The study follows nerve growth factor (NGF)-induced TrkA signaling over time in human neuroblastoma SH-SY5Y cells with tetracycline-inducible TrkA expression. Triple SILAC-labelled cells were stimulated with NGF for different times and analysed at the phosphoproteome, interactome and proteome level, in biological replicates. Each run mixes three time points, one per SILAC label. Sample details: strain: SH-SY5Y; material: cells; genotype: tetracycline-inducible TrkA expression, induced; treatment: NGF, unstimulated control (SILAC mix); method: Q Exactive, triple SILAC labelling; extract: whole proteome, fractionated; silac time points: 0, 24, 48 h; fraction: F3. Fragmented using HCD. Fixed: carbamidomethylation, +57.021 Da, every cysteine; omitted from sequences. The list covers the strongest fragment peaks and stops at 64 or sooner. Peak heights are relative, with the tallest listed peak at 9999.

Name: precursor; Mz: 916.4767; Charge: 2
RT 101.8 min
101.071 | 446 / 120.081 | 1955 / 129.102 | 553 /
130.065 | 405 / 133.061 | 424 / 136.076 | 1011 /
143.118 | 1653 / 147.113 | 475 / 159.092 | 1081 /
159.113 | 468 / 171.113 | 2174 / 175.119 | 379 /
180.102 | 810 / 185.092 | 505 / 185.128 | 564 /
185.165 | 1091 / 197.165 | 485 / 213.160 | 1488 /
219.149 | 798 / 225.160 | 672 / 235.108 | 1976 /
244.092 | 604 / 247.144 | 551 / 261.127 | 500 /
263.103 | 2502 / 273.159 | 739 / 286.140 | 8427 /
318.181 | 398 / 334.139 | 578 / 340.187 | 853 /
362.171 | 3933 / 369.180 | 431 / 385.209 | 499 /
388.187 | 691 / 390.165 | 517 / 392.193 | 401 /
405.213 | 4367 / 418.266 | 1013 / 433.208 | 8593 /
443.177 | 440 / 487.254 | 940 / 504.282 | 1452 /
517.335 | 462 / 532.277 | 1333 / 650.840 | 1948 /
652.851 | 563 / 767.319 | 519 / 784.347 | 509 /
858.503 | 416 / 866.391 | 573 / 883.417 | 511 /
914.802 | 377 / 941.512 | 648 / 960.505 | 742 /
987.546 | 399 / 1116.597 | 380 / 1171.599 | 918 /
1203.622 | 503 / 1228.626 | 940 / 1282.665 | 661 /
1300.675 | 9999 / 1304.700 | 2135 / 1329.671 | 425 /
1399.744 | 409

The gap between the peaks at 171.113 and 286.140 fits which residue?
The gap equals 115.027 and corresponds to aspartate (D), which has a residue mass of 115.027.

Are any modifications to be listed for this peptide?
No, none.

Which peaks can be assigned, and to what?
147.11 (y1), 418.27 (y4), 517.34 (y5), 858.50 (y8), 987.55 (y9), 1116.60 (y10), 1203.62 (y11), 1300.68 (y12), 650.84 (y12++), 1399.74 (y13), 171.11 (b2), 286.14 (b3), 433.21 (b4), 532.28 (b5), 129.10 (y1-H2O), 1282.67 (y12-H2O), 143.12 (a2), 405.21 (a4), 504.28 (a5), 185.09 (int(PS)), 185.17 (int(LV-CO)), 213.16 (int(LV)), 219.15 (int(FV-CO)), 235.11 (int(DF-CO)), 244.09 (int(EN)), 247.14 (int(FV)), 263.10 (int(DF)), 362.17 (int(VDF)), 443.18 (int(PSEE)), 120.08 (F immonium)

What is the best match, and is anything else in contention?
AVDFVPSEENNLVGTLK, 0.99